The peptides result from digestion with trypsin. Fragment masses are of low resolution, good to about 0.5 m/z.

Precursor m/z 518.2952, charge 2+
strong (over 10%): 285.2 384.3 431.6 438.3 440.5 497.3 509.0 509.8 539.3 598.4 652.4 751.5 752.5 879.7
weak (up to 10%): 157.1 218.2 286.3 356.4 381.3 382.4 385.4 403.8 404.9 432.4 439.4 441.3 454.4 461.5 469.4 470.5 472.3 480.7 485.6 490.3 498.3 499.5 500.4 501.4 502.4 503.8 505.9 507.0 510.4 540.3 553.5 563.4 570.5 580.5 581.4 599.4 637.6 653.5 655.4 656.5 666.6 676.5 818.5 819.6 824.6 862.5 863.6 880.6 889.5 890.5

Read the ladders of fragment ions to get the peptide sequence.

The precursor's neutral mass is 1034.576 Da, given m/z 518.2952 and charge 2+.

y series from the C-terminal end, starting value H2O + H+ (19.018):
y2 218.2: +199.2 = a gap that could be A + K/Q
y3 381.3: +163.1 = Y
y4 438.3: +57.0 = G
y5 539.3: +101.0 = T
y6 652.4: +113.1 = L/I
y7 751.5: +99.1 = V
y8 879.7: +128.2 = K/Q
MH+ minus the last y ion: 155.9 = a gap that could be R, or G + V

b series, read from the N-terminus, starting from a proton (1.007):
b? 157.1: +156.1 = a gap that could be R, or G + V
b? 285.2: +128.1 = K/Q
b? 384.3: +99.1 = V
b? 497.3: +113.0 = L/I
b? 598.4: +101.1 = T
b? 655.4: +57.0 = G
b? 818.5: +163.1 = Y
b? 889.5: +71.0 = A
Spacing between the final b ion and MH+ minus water: 128.1 = K/Q

Combined: <gap 156.1>(K/Q)VLTGYA(K/Q). These steps give only the mass of each gap. Any L could be I.

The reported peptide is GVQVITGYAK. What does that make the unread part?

GV weighs 156.090, for the gap of 156.1.
Peptide mass: 1034.576 Da (calculated).

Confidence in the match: secure
Marked peaks:
- 157.1: b2+
- 218.2: y2+
- 285.2: b3+
- 356.4: a4+
- 381.3: y3+
- 382.4: y3+ isotope
- 384.3: b4+
- 385.4: b4+ isotope
- 438.3: y4+
- 439.4: y4+ isotope
- 440.5: y8++
- 469.4: a5+
- 497.3: b5+
- 498.3: b5+ isotope
- 509.0: prec-H2O++
- 539.3: y5+
- 540.3: y5+ isotope
- 598.4: b6+
- 599.4: b6+ isotope
- 652.4: y6+
- 653.5: y6+ isotope
- 655.4: b7+
- 656.5: b7+ isotope
- 751.5: y7+
- 752.5: y7+ isotope
- 818.5: b8+
- 819.6: b8+ isotope
- 862.5: y8-NH3+
- 879.7: y8+
- 880.6: y8+ isotope
- 889.5: b9+
- 890.5: b9+ isotope